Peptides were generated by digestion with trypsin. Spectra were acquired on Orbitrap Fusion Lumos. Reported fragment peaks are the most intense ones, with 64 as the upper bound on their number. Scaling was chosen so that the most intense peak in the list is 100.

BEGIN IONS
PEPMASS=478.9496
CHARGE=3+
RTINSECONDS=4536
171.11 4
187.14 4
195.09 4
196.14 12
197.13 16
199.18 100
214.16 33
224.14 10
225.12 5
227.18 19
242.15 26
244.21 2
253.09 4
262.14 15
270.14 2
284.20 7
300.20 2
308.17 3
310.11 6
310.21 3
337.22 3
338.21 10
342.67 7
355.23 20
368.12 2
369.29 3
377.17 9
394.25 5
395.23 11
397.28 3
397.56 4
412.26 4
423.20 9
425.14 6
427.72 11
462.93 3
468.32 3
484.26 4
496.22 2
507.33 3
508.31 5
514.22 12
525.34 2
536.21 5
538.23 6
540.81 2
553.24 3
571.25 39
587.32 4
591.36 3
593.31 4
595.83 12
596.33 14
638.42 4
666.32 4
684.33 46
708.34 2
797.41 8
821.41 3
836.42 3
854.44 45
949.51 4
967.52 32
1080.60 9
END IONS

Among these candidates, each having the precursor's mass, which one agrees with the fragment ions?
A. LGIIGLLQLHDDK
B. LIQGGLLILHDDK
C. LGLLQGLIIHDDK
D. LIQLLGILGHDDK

Answer D: LIQLLGILGHDDK.

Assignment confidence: 0.99
Interpreted peaks: 262.14 is y2; 377.17 is y3; 514.22 is y4; 571.25 is y5; 684.33 is y6; 342.67 is y6++; 797.41 is y7; 854.44 is y8; 427.72 is y8++; 967.52 is y9; 484.26 is y9++; 1080.60 is y10; 540.81 is y10++; 227.18 is b2; 355.23 is b3; 468.32 is b4; 638.42 is b6; 496.22 is y4-H2O; 553.24 is y5-H2O; 666.32 is y6-H2O; 836.42 is y8-H2O; 949.51 is y9-H2O; 595.83 is y11-H2O++; 596.33 is y11-NH3++; 337.22 is b3-H2O; 338.21 is b3-NH3; 199.18 is a2; 171.11 is int LG; 195.09 is int GH; 214.16 is int IQ-CO; 242.15 is int IQ; 253.09 is int HD; 284.20 is int LLG; 308.17 is int LGH; 310.11 is int GHD; 368.12 is int HDD; 397.28 is int LLGI; 412.26 is int QLLG; 423.20 is int LGHD; 425.14 is int GHDD